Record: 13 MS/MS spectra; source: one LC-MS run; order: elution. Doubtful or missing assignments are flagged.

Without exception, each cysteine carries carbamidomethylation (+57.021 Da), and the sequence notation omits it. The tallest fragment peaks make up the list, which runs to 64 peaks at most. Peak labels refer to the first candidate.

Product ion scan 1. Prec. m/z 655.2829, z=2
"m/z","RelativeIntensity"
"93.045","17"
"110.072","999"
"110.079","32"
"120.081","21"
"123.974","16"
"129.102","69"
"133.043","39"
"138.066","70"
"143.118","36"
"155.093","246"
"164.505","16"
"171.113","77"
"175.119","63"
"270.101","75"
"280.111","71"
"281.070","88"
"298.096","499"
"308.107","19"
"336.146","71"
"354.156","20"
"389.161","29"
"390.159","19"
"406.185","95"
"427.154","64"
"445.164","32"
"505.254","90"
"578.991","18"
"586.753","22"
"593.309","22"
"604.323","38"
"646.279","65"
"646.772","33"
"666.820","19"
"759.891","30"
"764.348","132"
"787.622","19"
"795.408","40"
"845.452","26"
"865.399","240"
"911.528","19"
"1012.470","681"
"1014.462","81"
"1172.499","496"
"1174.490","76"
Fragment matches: y1 +R at 175.119, y3 +CA at 406.185, y4 +V at 505.254, y5 +V at 604.323, y6 +C at 764.348, y7 +T at 865.399, y8 +F at 1012.470, y9 +C at 1172.499, y9^2+ at 586.753, b2 +HC at 298.096, b3 +F at 445.164, y3-NH3 at 389.161, b3-H2O at 427.154, a2 at 270.101, precursor-H2O^2+ at 646.279, precursor-NH3^2+ at 646.772, int. CF-CO at 280.111, int. CF at 308.107, immonium H at 110.072, immonium F at 120.081, immonium C(cam) at 133.043
Best hit: HCFTCVVCAR
Confidence: confident
Other possibilities: nothing close
Intensity explained: 77%
Order taken from the database: C8-A9

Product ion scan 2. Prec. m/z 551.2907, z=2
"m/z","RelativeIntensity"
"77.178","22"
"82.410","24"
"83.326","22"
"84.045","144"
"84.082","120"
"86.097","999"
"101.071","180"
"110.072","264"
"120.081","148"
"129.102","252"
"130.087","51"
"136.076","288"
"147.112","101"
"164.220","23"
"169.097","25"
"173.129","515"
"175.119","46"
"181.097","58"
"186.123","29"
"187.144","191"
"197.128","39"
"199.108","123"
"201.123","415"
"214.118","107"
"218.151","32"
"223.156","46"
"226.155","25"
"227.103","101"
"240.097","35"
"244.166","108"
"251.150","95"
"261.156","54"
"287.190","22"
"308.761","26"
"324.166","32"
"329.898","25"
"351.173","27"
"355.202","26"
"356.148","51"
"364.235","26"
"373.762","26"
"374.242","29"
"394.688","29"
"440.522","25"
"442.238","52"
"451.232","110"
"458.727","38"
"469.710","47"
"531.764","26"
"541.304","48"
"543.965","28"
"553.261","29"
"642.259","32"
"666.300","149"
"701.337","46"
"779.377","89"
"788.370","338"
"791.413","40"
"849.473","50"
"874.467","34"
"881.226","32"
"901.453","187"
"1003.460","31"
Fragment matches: y1 +K at 147.112, y2 +A at 218.151, y3 +H at 355.202, y4 +S at 442.238, y5 +V at 541.304, y6 +C at 701.337, y6^2+ at 351.173, y7 +S at 788.370, y7^2+ at 394.688, y8 +L at 901.453, y8^2+ at 451.232, b2 +SL at 201.123, y1-H2O at 129.102, y1-NH3 at 130.087, a2 at 173.129, int. VSH at 324.166, immonium K-NH3 at 84.082, immonium L/I at 86.097, immonium H at 110.072
Best hit: SLLSCVSHAK
Confidence: confident
Other possibilities: nothing close
Intensity explained: 57%
Order taken from the database: S1-L2

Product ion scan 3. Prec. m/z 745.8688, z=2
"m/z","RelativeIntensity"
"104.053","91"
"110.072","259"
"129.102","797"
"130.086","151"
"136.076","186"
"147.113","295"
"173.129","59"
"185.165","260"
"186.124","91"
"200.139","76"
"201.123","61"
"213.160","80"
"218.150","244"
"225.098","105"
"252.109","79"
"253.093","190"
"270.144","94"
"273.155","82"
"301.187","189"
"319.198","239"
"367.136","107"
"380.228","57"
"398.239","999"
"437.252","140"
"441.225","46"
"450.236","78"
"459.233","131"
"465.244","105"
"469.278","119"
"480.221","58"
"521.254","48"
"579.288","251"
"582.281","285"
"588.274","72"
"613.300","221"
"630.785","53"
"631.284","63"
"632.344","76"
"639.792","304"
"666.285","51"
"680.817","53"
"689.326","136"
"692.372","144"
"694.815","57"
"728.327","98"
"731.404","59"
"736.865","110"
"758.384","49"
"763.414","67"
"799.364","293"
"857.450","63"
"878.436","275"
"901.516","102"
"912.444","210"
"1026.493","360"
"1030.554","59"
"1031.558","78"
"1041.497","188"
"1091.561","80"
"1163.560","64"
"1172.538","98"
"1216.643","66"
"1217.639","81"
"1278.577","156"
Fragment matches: y1 +K at 147.113, y2 +A at 218.150, y3 +T at 319.198, y4 +M at 450.236, y5 +Y at 613.300, y6 +D at 728.327, y7 +A at 799.364, y8 +I at 912.444, y9 +N at 1026.493, y10 +H at 1163.560, y10^2+ at 582.281, y11 +D at 1278.577, y11^2+ at 639.792, y12^2+ +V at 689.326, b2 +IV at 213.160, b4 +DH at 465.244, b5 +N at 579.288, b6 +I at 692.372, b7 +A at 763.414, b8 +D at 878.436, b9 +Y at 1041.497, b9^2+ at 521.254, b10 +M at 1172.538, y1-H2O at 129.102, y1-NH3 at 130.086, y2-H2O at 200.139, y2-NH3 at 201.123, y3-H2O at 301.187, y11-H2O^2+ at 630.785, y11-NH3^2+ at 631.284, y12-NH3^2+ at 680.817, a2 at 185.165, a4 at 437.252, precursor-H2O^2+ at 736.865, int. DH-CO at 225.098, int. HN at 252.109, int. DH at 253.093, int. DHN at 367.136, int. DHNI at 480.221, immonium M at 104.053, immonium H at 110.072, immonium Y at 136.076
Best hit: IVDHNIADYMTAK
Confidence: confident
Other possibilities: nothing close
Intensity explained: 74%
Order taken from the database: none
Apparently also in the isolation window: SGKWEGLVYAPPGK/2 at m/z 744.90, with b3 at 273.155, y4 at 398.239, b4 at 459.233, y5 at 469.278, b5 at 588.274, y6 at 632.344, y7 at 731.404, b7 at 758.384, b8 at 857.450, y9 at 901.516, y10 at 1030.554, y11 at 1216.643

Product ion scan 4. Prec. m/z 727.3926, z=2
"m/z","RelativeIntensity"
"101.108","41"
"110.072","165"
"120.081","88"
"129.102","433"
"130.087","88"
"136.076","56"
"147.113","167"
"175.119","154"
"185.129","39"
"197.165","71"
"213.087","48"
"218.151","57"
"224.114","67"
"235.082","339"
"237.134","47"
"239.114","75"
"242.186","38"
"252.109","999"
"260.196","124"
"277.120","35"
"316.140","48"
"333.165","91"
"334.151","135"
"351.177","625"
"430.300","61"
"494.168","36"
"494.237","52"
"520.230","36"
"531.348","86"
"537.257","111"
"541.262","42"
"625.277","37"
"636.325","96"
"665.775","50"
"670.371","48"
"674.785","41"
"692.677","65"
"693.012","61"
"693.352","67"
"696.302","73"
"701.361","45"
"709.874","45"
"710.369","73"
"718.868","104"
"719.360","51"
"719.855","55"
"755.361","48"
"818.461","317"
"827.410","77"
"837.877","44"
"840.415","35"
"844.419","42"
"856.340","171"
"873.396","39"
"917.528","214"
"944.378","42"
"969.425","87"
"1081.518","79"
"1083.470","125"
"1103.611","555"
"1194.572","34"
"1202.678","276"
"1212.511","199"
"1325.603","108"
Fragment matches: y1 +K at 147.113, y2 +L at 260.196, y4 +GI at 430.300, y5 +T at 531.348, y8 +GTE at 818.461, y9 +V at 917.528, y10 +W at 1103.611, y11 +V at 1202.678, y12^2+ +H at 670.371, b2 +NH at 252.109, b3 +V at 351.177, b4 +W at 537.257, b5 +V at 636.325, b6 +G at 693.352, b10^2+ at 541.262, y1-H2O at 129.102, y1-NH3 at 130.087, y2-H2O at 242.186, b2-NH3 at 235.082, b3-H2O at 333.165, b3-NH3 at 334.151, b4-NH3 at 520.230, a2 at 224.114, int. HV at 237.134, immonium K at 101.108, immonium H at 110.072
Best hit: NHVWVGTETGILK
Confidence: confident
Other possibilities: nothing close
Intensity explained: 67%
Order taken from the database: T7-E8

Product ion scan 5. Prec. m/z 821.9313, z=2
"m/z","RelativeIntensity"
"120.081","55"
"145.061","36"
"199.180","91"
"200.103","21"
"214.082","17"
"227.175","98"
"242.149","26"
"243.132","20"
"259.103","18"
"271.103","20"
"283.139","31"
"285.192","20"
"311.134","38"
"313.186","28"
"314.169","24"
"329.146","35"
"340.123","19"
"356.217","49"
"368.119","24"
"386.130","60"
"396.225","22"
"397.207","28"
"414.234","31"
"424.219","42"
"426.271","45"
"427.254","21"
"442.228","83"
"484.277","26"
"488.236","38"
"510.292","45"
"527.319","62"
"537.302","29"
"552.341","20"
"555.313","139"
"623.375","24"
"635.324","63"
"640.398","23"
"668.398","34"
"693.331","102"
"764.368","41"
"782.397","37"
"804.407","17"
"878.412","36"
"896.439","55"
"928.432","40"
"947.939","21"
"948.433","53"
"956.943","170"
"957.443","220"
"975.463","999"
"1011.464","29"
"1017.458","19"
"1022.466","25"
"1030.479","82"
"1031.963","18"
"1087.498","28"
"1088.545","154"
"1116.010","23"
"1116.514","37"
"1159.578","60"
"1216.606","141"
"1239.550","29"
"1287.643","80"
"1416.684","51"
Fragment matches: y6 at 693.331, y7 +A at 764.368, y8 +N at 878.412, y9 +P at 975.463, y9^2+ at 488.236, y10 +L at 1088.545, y11 +A at 1159.578, y12 +G at 1216.606, y13 +A at 1287.643, y14 +E at 1416.684, b2 +LL at 227.175, b3 +E at 356.217, b4 +A at 427.254, b5 +G at 484.277, b6 +A at 555.313, b7 +L at 668.398, y13-H2O^2+ at 635.324, b6-H2O at 537.302, a2 at 199.180, a6 at 527.319, a7 at 640.398, int. AGA at 200.103, int. GAL at 242.149, int. LE at 243.132, int. PNA at 283.139, int. AGAL at 313.186, int. LEA at 314.169, int. EAGA at 329.146, int. ALPN at 396.225
Best hit: LLEAGALPNAPNSYGR
Confidence: confident
Other possibilities: nothing close
Intensity explained: 62%
Order taken from the database: P11-R16

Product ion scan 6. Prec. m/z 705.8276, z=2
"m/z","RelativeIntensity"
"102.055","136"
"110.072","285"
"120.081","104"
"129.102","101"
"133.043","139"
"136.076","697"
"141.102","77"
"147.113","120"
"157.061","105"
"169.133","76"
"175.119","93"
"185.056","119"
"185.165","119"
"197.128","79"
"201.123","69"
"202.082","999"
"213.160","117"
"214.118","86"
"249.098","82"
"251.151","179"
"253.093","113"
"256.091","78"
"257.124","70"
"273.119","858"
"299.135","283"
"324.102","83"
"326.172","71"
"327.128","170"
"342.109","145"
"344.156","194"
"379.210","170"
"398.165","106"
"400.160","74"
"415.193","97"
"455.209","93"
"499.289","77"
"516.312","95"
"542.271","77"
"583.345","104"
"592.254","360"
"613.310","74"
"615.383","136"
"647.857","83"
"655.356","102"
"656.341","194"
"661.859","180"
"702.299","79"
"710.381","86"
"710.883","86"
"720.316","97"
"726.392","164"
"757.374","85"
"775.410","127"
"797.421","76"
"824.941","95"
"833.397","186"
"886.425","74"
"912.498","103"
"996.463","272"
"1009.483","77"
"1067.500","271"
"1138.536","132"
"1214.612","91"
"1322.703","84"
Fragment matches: y2 +CY at 342.109, y4 +HL at 592.254, y5 +Q at 720.316, y6 +L at 833.397, y7 +Y at 996.463, y8 +A at 1067.500, y9 +A at 1138.536, b2 +SN at 202.082, b3 +A at 273.119, b4 +A at 344.156, b5 +A at 415.193, y2-H2O at 324.102, b2-NH3 at 185.056, b3-NH3 at 256.091, b4-NH3 at 327.128, b5-NH3 at 398.165, int. AAA at 214.118, int. HL at 251.151, int. NAA at 257.124, int. LQH at 379.210, int. YLQH at 542.271, immonium H at 110.072, immonium C(cam) at 133.043, immonium Y at 136.076
Best hit: SNAAAYLQHLCY
Confidence: confident
Other possibilities: nothing close
Intensity explained: 58%
Order taken from the database: S1-N2, H9-L10, C11-Y12

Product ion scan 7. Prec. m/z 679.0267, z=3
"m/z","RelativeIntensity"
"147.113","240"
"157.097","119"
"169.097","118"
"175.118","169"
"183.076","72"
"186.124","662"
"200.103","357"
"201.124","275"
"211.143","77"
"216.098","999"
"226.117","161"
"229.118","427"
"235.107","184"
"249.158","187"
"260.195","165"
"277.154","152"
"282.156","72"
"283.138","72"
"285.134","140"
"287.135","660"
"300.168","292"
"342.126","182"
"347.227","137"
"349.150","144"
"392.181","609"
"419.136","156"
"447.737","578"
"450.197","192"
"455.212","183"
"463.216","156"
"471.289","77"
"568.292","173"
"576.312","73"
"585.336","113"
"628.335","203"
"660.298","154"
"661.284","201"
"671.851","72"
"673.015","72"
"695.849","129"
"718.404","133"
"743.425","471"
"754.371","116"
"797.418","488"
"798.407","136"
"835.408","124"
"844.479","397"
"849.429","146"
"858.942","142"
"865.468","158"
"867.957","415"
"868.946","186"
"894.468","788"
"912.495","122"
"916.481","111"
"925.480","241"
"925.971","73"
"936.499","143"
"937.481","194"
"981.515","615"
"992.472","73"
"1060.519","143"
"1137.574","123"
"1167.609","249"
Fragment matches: y1 +K at 147.113, y2 +I at 260.195, y3 +S at 347.227, y7 at 743.425, y8 +T at 844.479, y10 +WH at 1167.609, y15^2+ at 867.957, b2 +GK at 186.124, b3 +N at 300.168, b7 at 754.371, y15-H2O^2+ at 858.942, y16-NH3^2+ at 916.481, b2-NH3 at 169.097, b3-H2O at 282.156, b3-NH3 at 283.138, b15-H2O^2+ at 835.408, precursor-NH3^3+ at 673.015, int. PEDL at 455.212
Best hit: GKNPEDLIWHTPEGISIK at M+1
Confidence: probable
Other possibilities: nothing close
Intensity explained: 27%
Order taken from the database: G1-K2, P4-L7, W9-H10, P12-I15

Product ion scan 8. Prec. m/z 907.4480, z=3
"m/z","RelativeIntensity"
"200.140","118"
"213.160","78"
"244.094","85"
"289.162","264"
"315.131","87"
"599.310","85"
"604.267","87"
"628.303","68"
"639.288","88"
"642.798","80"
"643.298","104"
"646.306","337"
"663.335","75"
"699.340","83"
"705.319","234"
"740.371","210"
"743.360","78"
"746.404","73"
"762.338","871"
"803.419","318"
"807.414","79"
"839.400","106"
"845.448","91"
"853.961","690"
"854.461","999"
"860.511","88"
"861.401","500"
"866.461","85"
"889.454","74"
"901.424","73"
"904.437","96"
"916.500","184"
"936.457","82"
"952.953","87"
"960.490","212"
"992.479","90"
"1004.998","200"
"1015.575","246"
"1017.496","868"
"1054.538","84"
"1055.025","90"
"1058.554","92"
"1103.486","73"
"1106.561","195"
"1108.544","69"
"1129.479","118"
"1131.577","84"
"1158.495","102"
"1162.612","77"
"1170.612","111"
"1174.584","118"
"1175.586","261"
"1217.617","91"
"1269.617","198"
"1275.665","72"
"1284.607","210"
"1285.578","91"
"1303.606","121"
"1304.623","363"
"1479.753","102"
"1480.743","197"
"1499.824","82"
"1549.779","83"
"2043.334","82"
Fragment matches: y2 +NR at 289.162, y5 +AED at 604.267, y6 +T at 705.319, y7 +G at 762.338, y8 +V at 861.401, y9 +V at 960.490, y10 +G at 1017.496, y12 +SI at 1217.617, y13 +S at 1304.623, b7 at 646.306, b8 +P at 743.360, b7-H2O at 628.303, b13-H2O at 1284.607, b13-NH3 at 1285.578, precursor-NH3^3+ at 901.424
Best hit: ALSGSTEPCAQLSISSIGVVGTAEDNR at M+1
Confidence: probable
Other possibilities: nothing close
Intensity explained: 38%
Order taken from the database: A1-E7, C9-I14, S16-I17, A23-D25, N26-R27

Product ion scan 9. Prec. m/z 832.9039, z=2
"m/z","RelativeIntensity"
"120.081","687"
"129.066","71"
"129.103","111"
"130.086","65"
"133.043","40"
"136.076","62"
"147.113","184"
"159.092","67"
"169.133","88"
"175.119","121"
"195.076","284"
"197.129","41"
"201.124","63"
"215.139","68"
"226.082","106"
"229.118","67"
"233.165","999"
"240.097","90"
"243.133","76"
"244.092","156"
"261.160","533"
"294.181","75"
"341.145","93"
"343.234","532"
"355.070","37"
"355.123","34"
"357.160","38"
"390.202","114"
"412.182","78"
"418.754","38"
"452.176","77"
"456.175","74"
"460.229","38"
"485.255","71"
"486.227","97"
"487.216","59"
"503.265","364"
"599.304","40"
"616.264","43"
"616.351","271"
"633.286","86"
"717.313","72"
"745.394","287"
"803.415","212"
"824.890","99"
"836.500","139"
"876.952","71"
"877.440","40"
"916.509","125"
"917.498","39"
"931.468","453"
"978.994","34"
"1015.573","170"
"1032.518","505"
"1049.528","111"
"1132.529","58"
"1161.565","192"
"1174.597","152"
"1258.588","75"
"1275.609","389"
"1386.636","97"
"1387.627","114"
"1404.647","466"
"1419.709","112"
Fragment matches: y1 +K at 147.113, y3 +PV at 343.234, y4 +C at 503.265, y5 +L at 616.351, y6 +E at 745.394, y7 +W at 931.468, y8 +T at 1032.518, y9 +E at 1161.565, y10 +N at 1275.609, y11 +E at 1404.647, b2 +FL at 261.160, b3 +E at 390.202, b5 +NE at 633.286, y1-H2O at 129.103, y1-NH3 at 130.086, y4-H2O at 485.255, y10-NH3 at 1258.588, y11-H2O at 1386.636, y11-NH3 at 1387.627, b4-NH3 at 487.216, b5-NH3 at 616.264, b6-NH3 at 717.313, a2 at 233.165, int. PV-CO at 169.133, int. PV at 197.129, int. LE-CO at 215.139, int. EN-H2O at 226.082, int. LE at 243.133, int. EN at 244.092, int. CPV at 357.160, immonium F at 120.081, immonium C(cam) at 133.043, immonium W at 159.092
Best hit: FLENETWELCPVK
Confidence: confident
Other possibilities: nothing close
Intensity explained: 73%
Order taken from the database: F1-L2, P11-V12

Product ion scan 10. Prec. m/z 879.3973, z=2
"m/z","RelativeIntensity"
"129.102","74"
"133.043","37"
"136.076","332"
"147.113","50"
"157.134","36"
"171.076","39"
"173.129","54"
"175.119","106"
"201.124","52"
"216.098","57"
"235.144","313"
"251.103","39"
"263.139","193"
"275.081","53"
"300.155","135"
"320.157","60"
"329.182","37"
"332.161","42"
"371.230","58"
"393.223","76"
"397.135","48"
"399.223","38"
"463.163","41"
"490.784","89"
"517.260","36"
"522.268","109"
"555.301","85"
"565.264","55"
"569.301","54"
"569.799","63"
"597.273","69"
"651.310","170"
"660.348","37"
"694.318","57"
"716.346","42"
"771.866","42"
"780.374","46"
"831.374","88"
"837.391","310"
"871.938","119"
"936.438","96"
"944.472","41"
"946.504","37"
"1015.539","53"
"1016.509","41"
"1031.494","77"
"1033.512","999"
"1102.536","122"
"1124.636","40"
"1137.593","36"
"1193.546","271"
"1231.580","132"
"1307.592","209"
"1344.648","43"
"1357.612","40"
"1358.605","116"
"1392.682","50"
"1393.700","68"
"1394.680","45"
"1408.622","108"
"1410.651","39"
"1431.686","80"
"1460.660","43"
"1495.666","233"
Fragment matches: y1 +R at 175.119, y3 +AF at 393.223, y4 +E at 522.268, y5 +E at 651.310, y6 +W at 837.391, y8 +PV at 1033.512, y8^2+ at 517.260, y9 +C at 1193.546, y9^2+ at 597.273, y10 +N at 1307.592, y11 +T at 1408.622, y12 +S at 1495.666, b2 +VY at 263.139, b5 +STN at 565.264, b3-H2O at 332.161, a2 at 235.144, int. TN at 216.098, int. YS at 251.103, int. NC at 275.081, int. STNC at 463.163, immonium C(cam) at 133.043, immonium Y at 136.076
Best hit: VYSTNCPVWEEAFR
Confidence: confident
Other possibilities: nothing close
Intensity explained: 60%
Order taken from the database: V1-Y2, P7-V8, A12-F13

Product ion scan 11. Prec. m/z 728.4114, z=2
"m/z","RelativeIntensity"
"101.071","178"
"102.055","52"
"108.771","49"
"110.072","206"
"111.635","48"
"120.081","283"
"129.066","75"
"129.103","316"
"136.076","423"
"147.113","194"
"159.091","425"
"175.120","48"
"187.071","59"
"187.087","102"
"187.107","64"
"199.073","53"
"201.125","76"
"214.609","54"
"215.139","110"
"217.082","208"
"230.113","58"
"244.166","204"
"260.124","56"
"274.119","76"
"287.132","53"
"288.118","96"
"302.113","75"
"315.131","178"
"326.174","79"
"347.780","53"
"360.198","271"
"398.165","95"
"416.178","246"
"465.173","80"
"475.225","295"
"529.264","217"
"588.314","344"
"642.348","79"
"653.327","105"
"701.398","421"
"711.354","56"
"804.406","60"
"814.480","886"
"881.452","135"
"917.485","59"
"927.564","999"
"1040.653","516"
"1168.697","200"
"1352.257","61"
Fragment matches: y1 +R at 175.120, y3 +NA at 360.198, y4 +D at 475.225, y5 +I at 588.314, y6 +L at 701.398, y7 +L at 814.480, y8 +I at 927.564, y9 +I at 1040.653, y10 +Q at 1168.697, b2 +TN(deam) at 217.082, b3 +A at 288.118, b4 +Q at 416.178, b5 +I at 529.264, b6 +I at 642.348, b2-H2O at 199.073, b4-H2O at 398.165, a3 at 260.124, int. N(deam)A at 187.071, int. N(deam)AQ at 315.131, immonium Q at 101.071
Best hit: TN(deam)AQIILLIDNAR
Confidence: confident
Other possibilities: nothing close
Intensity explained: 60%
Order taken from the database: T1-N2, N11-A12

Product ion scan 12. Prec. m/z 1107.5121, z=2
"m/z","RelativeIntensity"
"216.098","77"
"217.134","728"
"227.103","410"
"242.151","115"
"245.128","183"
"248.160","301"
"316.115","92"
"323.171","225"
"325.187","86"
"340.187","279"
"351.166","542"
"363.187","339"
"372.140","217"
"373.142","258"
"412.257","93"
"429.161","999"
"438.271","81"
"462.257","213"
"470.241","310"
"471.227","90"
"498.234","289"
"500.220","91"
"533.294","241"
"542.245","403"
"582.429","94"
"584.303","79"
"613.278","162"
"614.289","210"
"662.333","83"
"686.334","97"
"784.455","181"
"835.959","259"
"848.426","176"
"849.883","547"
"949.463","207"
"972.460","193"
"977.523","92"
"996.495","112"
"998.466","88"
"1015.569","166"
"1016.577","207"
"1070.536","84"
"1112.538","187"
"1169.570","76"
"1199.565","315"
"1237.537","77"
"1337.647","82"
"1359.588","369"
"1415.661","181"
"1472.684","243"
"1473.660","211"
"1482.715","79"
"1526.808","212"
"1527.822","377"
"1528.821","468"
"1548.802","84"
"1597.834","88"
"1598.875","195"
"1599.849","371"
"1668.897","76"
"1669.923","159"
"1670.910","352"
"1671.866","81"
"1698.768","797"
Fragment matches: y2 +TK at 248.160, y3 +D at 363.187, y4 +V at 462.257, y5 +A at 533.294, y6 +E at 662.333, y7 +W at 848.426, y8 +T at 949.463, y9 +Y at 1112.538, y10 +S at 1199.565, y11 +C at 1359.588, y12 +L at 1472.684, y14 +PE at 1698.768, y14^2+ at 849.883, y17-H2O^2+ at 998.466, b4-NH3 at 351.166, b5-NH3 at 498.234, int. PEL at 340.187, int. PFPE at 471.227, int. PELC at 500.220
Best hit: QAAPFPELCSYTWEAVDTK at M+1
Confidence: likely
Other possibilities: Q(deam)AAPFPELCSYTWEAVDTK - unlikely
Either deamidation, or the instrument picked a heavier isotope.

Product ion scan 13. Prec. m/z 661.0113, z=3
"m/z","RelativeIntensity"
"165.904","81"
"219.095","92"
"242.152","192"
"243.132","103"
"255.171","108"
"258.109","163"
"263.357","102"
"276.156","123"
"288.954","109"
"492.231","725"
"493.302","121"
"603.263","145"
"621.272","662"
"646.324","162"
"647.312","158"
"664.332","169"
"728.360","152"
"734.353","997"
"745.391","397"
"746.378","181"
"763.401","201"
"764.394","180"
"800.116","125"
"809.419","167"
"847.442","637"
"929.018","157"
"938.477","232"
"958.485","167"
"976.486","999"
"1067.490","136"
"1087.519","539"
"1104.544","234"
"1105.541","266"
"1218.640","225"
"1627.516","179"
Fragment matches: y2 +EK at 276.156, y4 +SE at 492.231, y5 +E at 621.272, y6 +L at 734.353, y7 +I at 847.442, y8 +E at 976.486, y9 +Q at 1104.544, b6 at 664.332, b7 +V at 763.401, y5-H2O at 603.263, y9-NH3 at 1087.519, b6-H2O at 646.324, b7-H2O at 745.391, b7-NH3 at 746.378, int. LQ at 242.152, int. EI at 243.132, int. QE at 258.109, y9 iso1 at 1105.541
Best hit: QSTSFLVLQEILESEEK at M+1
Confidence: probable
Other possibilities: nothing close
Intensity explained: 73%
Order taken from the database: Q1-L6, S14-E15, E16-K17

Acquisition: The sample was obtained from Homo sapiens. The method of fragmentation was HCD.